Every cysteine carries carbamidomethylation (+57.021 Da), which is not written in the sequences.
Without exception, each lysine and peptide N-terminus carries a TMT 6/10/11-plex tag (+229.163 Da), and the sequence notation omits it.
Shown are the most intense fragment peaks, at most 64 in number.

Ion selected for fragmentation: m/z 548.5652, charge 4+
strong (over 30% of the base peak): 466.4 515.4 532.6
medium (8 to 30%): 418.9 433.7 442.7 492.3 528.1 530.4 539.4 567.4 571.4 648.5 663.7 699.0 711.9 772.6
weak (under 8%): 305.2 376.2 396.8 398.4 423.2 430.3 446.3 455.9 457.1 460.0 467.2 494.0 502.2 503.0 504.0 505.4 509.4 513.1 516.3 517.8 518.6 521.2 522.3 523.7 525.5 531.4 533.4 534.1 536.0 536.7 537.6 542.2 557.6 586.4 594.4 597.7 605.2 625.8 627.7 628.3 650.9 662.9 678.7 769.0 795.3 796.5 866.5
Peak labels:
418.9: b9^3
433.7: y8^2
442.7: b10^3
466.4: b11^3
492.3: y4
515.4: b12^3
567.4: b14^3
571.4: b8^2
648.5: y6
663.7: b10^2
699.0: b11^2
772.6: b12^2
795.3: y7
866.5: y8
Plausible peptides:
#1 VQPTHVIHLAAM(+15.99)VGGLFR | high, 99%
Modified residues: oxidation on M12
Elemental formula: C97[13C]4H164N27[15N]O24S
Precursor error: +0.8 ppm
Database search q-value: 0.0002
Source protein: GDP-L-fucose synthase (GFUS, Q13630)
Precursor neutral mass: 2190.232 Da

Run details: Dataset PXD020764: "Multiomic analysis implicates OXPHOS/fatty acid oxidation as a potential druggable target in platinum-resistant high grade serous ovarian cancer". Derived from Homo sapiens. Sample details: material: cells; health: high grade serous ovarian cancer; extract: acetyl-lysine peptide enrichment (acetylome); multiplexed conditions: cell line pairs (platinum-sensitive and resistant), carboplatin 8 h, 24 h or vehicle, plus bridge channel. For digestion, trypsin was used. MS instrument: Orbitrap Fusion | fragmentation: CID. Expect fragment mass errors of up to 0.5 m/z.